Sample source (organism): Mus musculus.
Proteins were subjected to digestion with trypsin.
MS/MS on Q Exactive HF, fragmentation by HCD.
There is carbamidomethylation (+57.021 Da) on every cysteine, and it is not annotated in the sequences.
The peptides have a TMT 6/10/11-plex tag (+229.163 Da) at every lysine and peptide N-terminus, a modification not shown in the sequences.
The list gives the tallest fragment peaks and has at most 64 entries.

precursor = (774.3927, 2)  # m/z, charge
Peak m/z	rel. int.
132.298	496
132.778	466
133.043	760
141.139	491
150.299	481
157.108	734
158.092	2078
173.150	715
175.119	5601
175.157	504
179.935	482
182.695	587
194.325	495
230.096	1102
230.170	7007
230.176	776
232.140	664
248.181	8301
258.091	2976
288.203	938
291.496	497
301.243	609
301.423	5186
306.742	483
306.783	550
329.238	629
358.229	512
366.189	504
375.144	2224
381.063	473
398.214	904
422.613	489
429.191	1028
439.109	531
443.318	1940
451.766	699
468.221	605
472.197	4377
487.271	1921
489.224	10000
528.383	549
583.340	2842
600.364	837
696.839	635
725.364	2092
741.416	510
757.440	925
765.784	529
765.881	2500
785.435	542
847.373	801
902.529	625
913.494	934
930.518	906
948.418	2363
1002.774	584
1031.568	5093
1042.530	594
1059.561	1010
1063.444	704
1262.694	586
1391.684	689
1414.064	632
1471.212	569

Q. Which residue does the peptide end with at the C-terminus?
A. Arginine, written R.

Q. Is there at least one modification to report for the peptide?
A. None to report.

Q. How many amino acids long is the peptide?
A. A total of 11 residues.

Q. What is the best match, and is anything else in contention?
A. VRDTTQEPCGR
ID confidence: confident

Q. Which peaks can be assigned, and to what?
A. [(175.119, "y(1)"), (232.140, "y(2)"), (489.224, "y(4)"), (847.373, "y(7)"), (948.418, "y(8)"), (1063.444, "y(9)"), (329.238, "b(1)"), (600.364, "b(3)"), (930.518, "b(6)"), (1059.561, "b(7)"), (157.108, "y(1)-18"), (158.092, "y(1)-17"), (375.144, "y(3)-17"), (472.197, "y(4)-17"), (583.340, "b(3)-17"), (785.435, "b(5)-17"), (913.494, "b(6)-17"), (1042.530, "b(7)-17"), (301.243, "a(1)"), (902.529, "a(6)"), (1031.568, "a(7)"), (765.881, "prec-17(2+)"), (230.096, "int(PC-28)"), (258.091, "int(PC)"), (133.043, "C(cam) immonium"), (230.170, "whole tag")]

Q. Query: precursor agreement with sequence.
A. -1.1 ppm, based on a calculated m/z of 774.3935.

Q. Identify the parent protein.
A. Ankyrin-2 (Ank2, Q8C8R3), residues 1384 to 1394.

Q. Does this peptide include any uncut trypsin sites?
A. Missed cleavage count: 1; located after R2.

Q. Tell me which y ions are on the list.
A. y1, y2, y4, y7, y8 and y9.